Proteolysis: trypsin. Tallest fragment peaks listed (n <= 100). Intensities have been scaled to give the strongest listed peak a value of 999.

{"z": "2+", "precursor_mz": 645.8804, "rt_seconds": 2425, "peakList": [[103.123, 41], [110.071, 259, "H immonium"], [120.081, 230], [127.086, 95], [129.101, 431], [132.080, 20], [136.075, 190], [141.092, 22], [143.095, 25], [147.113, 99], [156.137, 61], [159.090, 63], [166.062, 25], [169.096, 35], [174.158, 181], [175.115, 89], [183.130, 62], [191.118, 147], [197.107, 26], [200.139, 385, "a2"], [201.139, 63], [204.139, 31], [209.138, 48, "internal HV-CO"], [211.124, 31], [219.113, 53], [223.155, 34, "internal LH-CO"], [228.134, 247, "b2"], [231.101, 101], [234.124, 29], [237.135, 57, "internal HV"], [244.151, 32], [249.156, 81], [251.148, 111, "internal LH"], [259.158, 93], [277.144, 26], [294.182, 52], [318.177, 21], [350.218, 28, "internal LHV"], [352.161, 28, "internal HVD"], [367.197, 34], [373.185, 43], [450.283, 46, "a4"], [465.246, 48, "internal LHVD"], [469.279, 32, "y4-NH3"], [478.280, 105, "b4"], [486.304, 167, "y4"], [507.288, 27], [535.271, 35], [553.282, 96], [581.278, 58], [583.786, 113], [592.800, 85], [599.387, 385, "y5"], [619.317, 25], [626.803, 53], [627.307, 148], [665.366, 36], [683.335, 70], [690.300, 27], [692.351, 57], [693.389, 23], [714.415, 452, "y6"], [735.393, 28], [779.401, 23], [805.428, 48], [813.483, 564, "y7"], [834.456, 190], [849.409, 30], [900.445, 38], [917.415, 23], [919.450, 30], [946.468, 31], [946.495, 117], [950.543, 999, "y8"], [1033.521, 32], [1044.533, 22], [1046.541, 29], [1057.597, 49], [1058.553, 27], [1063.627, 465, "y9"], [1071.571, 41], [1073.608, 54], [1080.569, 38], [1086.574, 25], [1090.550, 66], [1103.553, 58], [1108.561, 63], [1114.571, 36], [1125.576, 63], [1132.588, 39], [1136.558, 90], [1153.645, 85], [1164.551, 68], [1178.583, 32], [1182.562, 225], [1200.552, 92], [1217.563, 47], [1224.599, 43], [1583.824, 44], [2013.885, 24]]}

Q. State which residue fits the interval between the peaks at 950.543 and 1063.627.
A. The separation is 113.084, consistent with leucine or isoleucine (L/I) at residue mass 113.084.

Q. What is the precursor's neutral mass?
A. It is 1289.746 Da, since (m/z − 1.00728) × 2 gives that value.

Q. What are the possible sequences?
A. NILHVDIPITR (confident, 99%)

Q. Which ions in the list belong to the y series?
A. y4, y5, y6, y7, y8 and y9.

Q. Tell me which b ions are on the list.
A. b2 and b4.

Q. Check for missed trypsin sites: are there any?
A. None present.